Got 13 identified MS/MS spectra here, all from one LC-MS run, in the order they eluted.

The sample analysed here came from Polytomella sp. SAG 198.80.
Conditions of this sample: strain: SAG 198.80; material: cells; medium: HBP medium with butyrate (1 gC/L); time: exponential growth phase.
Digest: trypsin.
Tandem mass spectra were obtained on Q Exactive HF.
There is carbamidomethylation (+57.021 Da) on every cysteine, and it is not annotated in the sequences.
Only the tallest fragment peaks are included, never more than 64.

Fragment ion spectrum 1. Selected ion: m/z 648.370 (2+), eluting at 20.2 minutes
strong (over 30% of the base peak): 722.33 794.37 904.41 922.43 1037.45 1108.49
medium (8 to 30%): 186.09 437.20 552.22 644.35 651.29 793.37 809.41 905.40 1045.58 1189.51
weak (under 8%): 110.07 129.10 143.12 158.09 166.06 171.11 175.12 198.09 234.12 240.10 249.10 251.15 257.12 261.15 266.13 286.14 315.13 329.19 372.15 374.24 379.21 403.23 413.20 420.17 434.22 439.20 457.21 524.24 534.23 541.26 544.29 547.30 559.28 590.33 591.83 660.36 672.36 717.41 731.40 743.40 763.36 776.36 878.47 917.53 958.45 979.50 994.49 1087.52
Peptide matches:
  IHQSITEILNK (prob. 0.90)
Matched intensity: 7% | Observed mass: 1294.725 Da
Annotated peaks: imm(H) (110.07) | y1-H2O (129.10) | b2 (251.15) | y2 (261.15) | y3 (374.24) | b3 (379.21) | y10²⁺ (591.83) | y6 (717.41) | b7 (809.41) | y8 (917.53) | y9 (1045.58)

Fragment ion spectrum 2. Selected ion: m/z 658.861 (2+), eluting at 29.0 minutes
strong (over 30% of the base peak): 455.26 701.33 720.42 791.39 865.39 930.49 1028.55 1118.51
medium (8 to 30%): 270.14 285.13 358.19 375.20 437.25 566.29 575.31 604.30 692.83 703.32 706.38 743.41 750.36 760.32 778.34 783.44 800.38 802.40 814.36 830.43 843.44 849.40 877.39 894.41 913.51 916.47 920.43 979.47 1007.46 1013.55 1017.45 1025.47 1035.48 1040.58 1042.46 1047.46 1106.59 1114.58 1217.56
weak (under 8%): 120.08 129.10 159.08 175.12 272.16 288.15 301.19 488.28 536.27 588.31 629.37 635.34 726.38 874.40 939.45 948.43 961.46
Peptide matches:
  TSVVFSLQPGPGK (prob. 0.90)
Matched intensity: 14% | Observed mass: 1315.707 Da
Annotated peaks: imm(F) (120.08) | y1-H2O (129.10) | b3-H2O (270.14) | b3 (288.15) | y3 (301.19) | y5 (455.26) | y6-NH3 (566.29) | y8 (783.44)

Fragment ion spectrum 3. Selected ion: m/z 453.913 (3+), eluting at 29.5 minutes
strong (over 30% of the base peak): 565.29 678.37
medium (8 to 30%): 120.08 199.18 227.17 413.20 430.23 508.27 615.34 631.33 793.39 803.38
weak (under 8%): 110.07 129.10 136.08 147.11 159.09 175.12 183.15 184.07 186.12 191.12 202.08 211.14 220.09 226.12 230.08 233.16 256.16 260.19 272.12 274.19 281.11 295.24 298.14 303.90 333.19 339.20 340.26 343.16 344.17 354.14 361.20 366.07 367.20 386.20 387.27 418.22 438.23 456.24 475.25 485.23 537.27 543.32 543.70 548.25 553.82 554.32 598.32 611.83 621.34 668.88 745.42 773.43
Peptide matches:
  EAAIAAAFGKPINS (prob. 0.90)
Matched intensity: 16% | Observed mass: 1358.717 Da
Annotated peaks: imm(F) (120.08) | y2-H2O (202.08) | y2 (220.09) | b3 (272.12) | b4-H2O (367.20) | y4-NH3 (413.20) | y4 (430.23) | b5-H2O (438.23) | b5 (456.24) | b7 (598.32) | y6 (615.34)

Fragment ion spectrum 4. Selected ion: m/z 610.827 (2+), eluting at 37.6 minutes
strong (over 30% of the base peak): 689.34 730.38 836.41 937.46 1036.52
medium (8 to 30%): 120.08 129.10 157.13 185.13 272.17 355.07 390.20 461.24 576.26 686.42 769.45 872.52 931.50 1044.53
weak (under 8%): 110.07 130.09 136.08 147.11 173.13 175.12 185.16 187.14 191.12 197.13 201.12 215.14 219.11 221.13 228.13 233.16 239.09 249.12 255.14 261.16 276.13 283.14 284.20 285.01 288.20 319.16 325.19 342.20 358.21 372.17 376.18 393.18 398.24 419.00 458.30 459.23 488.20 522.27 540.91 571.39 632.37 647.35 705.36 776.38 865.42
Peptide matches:
  ALVTFLDAAGDK (prob. 0.99)
Matched intensity: 58% | Observed mass: 1219.639 Da
Annotated peaks: imm(F) (120.08) | y1-H2O (129.10) | y1-NH3 (130.09) | y1 (147.11) | a2 (157.13) | internal-VT-CO (173.13) | b2 (185.13) | internal-VT (201.12) | internal-TF-CO (221.13) | internal-TF (249.12) | b3 (284.20) | y3 (319.16) | internal-FLD (376.18) | y4 (390.20) | y5 (461.24) | y6 (576.26) | y7 (689.34) | y8 (836.41) | y9 (937.46) | y10 (1036.52)

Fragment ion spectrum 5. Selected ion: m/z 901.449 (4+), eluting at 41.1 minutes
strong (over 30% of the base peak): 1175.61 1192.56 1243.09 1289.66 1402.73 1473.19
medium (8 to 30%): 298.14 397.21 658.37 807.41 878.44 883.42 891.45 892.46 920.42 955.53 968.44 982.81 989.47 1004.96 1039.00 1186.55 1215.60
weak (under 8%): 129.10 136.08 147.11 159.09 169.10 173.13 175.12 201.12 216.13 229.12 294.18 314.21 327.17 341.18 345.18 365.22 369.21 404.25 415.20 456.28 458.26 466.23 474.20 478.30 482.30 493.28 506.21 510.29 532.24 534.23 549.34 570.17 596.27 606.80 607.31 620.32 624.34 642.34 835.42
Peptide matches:
  SLISKEPSLYTGSYVHDRYPDATECAIAIAFK (prob. 0.90)
Matched intensity: 36% | Observed mass: 3601.767 Da
Annotated peaks: y1-H2O (129.10) | imm(Y) (136.08) | y1 (147.11) | a2 (173.13) | b2 (201.12) | y2 (294.18) | b3 (314.21) | internal-SKE-H2O (327.17) | internal-SKE (345.18) | y3 (365.22) | b7-H2O²⁺ (369.21) | internal-ISKE (458.26) | y4 (478.30) | y5 (549.34) | b6 (658.37) | y23³⁺ (883.42) | b9 (955.53) | y17²⁺ (989.47) | y18²⁺ (1039.00) | y21²⁺ (1192.56) | y22²⁺ (1243.09) | y26²⁺ (1473.19)

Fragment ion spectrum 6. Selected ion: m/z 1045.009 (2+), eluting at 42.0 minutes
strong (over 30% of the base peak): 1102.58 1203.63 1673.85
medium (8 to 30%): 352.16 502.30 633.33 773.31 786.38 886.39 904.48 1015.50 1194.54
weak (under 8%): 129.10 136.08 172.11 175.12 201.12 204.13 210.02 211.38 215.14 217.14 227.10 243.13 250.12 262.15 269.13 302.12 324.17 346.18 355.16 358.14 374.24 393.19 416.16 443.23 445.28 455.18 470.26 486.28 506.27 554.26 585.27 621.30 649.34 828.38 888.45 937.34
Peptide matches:
  GGPGM[+15.9949]PEMLTPTSAIMGAGLGK (prob. 0.90)
Matched intensity: 77% | Observed mass: 2088.003 Da
Annotated peaks: y1-H2O (129.10) | y2 (204.13) | internal-LT (215.14) | internal-PE (227.10) | b4 (269.13) | internal-PGM[+15.9949] (302.12) | internal-MLT (346.18) | b5-CH4SO (352.16) | internal-PEM (358.14) | y4 (374.24) | b5 (416.16) | internal-MLTP (443.23) | y5 (445.28) | internal-PTSAI (470.26) | y6 (502.30) | y7 (633.33) | b9 (886.39) | y10 (904.48) | y12 (1102.58) | y13 (1203.63) | y17 (1673.85)

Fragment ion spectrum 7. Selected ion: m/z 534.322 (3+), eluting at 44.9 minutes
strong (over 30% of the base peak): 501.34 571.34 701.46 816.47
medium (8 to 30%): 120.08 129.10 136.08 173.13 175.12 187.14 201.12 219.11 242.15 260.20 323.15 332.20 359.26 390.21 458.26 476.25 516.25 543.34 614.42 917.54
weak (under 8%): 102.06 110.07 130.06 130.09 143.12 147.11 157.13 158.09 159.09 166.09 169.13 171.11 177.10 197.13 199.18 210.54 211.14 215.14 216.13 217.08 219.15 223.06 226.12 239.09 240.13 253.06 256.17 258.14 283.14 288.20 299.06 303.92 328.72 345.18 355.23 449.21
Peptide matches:
  ISKEILTDSIAAVLK (prob. 0.99)
Matched intensity: 68% | Observed mass: 1599.944 Da
Annotated peaks: imm(E) (102.06) | y1-H2O (129.10) | y1-NH3 (130.09) | internal-AV-CO (143.12) | y1 (147.11) | internal-AV (171.11) | a2 (173.13) | internal-LT-CO (187.14) | internal-LT-H2O (197.13) | b2 (201.12) | internal-LT (215.14) | internal-SK (216.13) | internal-TD (217.08) | internal-KE-H2O (240.13) | internal-AAV (242.15) | internal-IAA (256.17) | internal-KE (258.14) | y2 (260.20) | internal-SKE (345.18) | internal-IAAV (355.23) | y3 (359.26) | b4 (458.26) | y5 (501.34) | b5 (571.34) | y6 (614.42) | y7 (701.46) | y8 (816.47) | y9 (917.54)

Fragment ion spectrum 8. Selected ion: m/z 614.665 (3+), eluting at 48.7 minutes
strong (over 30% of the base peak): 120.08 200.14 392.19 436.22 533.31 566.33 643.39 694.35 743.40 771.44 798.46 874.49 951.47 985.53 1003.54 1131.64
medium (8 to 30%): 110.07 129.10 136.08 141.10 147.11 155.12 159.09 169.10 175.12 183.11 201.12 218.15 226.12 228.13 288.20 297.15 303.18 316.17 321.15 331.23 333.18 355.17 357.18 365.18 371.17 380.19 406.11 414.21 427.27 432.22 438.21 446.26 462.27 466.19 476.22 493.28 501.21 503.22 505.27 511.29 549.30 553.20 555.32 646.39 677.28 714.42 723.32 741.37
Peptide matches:
  NIEPAWKEEVIAMLAK (prob. 0.99)
Matched intensity: 46% | Observed mass: 1840.973 Da
Annotated peaks: y1-H2O (129.10) | internal-PA-CO (141.10) | y1 (147.11) | imm(W) (159.09) | internal-PA (169.10) | a2 (200.14) | y2-NH3 (201.12) | y2 (218.15) | b2 (228.13) | internal-IAM (316.17) | y3 (331.23) | b3 (357.18) | b4-H2O (436.22) | y4 (462.27) | y9-H2O²⁺ (493.28) | y5 (533.31) | y10²⁺ (566.33) | y6 (646.39) | y13²⁺ (743.40) | y8 (874.49) | b8-NH3 (951.47) | y9-H2O (985.53) | y9 (1003.54) | y10 (1131.64)

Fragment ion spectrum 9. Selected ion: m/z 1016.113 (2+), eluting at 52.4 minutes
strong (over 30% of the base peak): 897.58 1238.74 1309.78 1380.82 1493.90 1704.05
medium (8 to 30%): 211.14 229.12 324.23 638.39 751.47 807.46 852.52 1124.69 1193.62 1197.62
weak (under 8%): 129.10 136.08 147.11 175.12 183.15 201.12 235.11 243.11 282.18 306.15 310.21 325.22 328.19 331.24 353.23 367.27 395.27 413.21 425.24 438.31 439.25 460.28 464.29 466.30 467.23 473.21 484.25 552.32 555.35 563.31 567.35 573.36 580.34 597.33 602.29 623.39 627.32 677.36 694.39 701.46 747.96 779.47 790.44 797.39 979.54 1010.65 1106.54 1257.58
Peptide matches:
  DLVPLLAANNIPVKIEAIK (prob. 0.99)
Matched intensity: 77% | Observed mass: 2030.211 Da
Annotated peaks: y1-H2O (129.10) | y1 (147.11) | internal-PL-CO (183.15) | a2 (201.12) | internal-PL (211.14) | b2 (229.12) | internal-LVP (310.21) | internal-PLL (324.23) | internal-PVK (325.22) | b3 (328.19) | y3 (331.24) | internal-PLLA (395.27) | internal-ANNI (413.21) | b4 (425.24) | internal-IPVK (438.31) | y4 (460.28) | internal-PLLAA (466.30) | y5-H2O (555.35) | internal-PVKIE (567.35) | y5 (573.36) | internal-PVKIEA (638.39) | y6 (701.46) | y16²⁺ (852.52) | y8 (897.58) | y9 (1010.65) | y10 (1124.69) | y11 (1238.74) | y12 (1309.78) | y13 (1380.82) | y14 (1493.90) | y16 (1704.05)

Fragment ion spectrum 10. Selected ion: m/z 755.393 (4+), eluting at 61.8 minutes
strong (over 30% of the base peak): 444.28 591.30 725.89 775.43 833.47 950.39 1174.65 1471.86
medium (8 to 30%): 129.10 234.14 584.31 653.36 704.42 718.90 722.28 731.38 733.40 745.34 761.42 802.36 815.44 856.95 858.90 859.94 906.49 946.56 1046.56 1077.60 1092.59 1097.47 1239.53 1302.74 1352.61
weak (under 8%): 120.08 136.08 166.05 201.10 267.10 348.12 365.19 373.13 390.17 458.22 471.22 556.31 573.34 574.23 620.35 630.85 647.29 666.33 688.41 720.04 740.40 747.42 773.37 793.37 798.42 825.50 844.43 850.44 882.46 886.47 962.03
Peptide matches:
  KDMTDMLDFAALHNIKPMIELFPLSK (prob. 0.99)
Matched intensity: 56% | Observed mass: 3017.543 Da
Annotated peaks: imm(F) (120.08) | y1-H2O (129.10) | y2 (234.14) | internal-DMT (348.12) | internal-LHN (365.19) | y4 (444.28) | internal-PMIE (471.22) | y14³⁺ (556.31) | y5-H2O (573.34) | internal-PMIEL (584.31) | y6 (704.42) | b6 (722.28) | internal-PMIELF (731.38) | b13²⁺ (745.34) | b14-H2O²⁺ (793.37) | b14²⁺ (802.36) | y7 (833.47) | b15²⁺ (858.90) | y8 (946.56) | b8 (950.39) | y9 (1077.60) | y19²⁺ (1092.59) | b9 (1097.47) | y10 (1174.65) | b11 (1239.53) | y11 (1302.74) | b12 (1352.61)

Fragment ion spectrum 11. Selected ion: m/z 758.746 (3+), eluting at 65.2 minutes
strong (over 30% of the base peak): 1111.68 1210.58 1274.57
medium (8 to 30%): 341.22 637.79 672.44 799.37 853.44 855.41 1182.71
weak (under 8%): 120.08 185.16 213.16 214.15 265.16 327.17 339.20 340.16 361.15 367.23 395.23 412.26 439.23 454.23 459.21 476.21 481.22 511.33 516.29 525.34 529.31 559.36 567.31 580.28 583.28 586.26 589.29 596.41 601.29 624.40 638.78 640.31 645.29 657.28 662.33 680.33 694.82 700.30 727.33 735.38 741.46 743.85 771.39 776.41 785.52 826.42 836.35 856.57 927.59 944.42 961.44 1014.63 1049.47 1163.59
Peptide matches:
  QASGTGVGSFSLAPSAALLALLSR (prob. 0.90)
Matched intensity: 38% | Observed mass: 2273.216 Da
Annotated peaks: imm(F) (120.08) | internal-APSA (327.17) | y5 (559.36) | b7-H2O (583.28) | b7 (601.29) | b8-H2O (640.31) | y6 (672.44) | b9-H2O (727.33) | y7 (785.52) | y8 (856.57) | y9 (927.59) | b11-H2O (961.44) | y10 (1014.63) | y11 (1111.68) | y12 (1182.71)

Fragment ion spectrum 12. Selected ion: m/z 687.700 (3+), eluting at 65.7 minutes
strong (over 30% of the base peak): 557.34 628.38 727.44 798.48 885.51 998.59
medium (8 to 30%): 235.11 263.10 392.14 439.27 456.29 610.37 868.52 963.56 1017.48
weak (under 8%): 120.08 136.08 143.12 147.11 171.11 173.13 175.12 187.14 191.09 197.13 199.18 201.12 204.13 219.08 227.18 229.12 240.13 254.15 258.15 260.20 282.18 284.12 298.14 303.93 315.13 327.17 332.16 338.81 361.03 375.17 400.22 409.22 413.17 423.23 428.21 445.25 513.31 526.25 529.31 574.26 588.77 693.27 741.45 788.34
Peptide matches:
  DFEVDSIGSILSAVATPALR (prob. 0.99)
Matched intensity: 81% | Observed mass: 2060.078 Da
Annotated peaks: imm(F) (120.08) | internal-IG-CO (143.12) | internal-IG (171.11) | internal-SI-CO (173.13) | y1 (175.12) | internal-IL-CO (199.18) | internal-SI (201.12) | internal-IL (227.18) | internal-EV (229.12) | a2 (235.11) | internal-SIG-H2O (240.13) | internal-SIG (258.15) | b2 (263.10) | internal-PAL (282.18) | b3 (392.14) | y4-NH3 (439.27) | y4 (456.29) | y5 (557.34) | y6-H2O (610.37) | y6 (628.38) | b6 (693.27) | y7 (727.44) | b7-H2O (788.34) | y8 (798.48) | y9 (885.51) | y10 (998.59)

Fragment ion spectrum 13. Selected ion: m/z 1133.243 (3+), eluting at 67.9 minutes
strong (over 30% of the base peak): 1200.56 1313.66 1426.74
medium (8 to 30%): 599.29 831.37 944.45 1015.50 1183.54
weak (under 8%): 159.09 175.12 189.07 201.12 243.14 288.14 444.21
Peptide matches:
  GMVWNTDLIETLELENLLINAAITMHSAER (prob. 0.90)
Matched intensity: 100% | Observed mass: 3396.707 Da
Annotated peaks: imm(W) (159.09) | y1 (175.12) | b2 (189.07) | internal-IE (243.14) | b3 (288.14) | internal-NTDL (444.21) | y5 (599.29) | y7 (831.37) | y8 (944.45) | y9 (1015.50) | y11-NH3 (1183.54) | y11 (1200.56) | y12 (1313.66) | y13 (1426.74)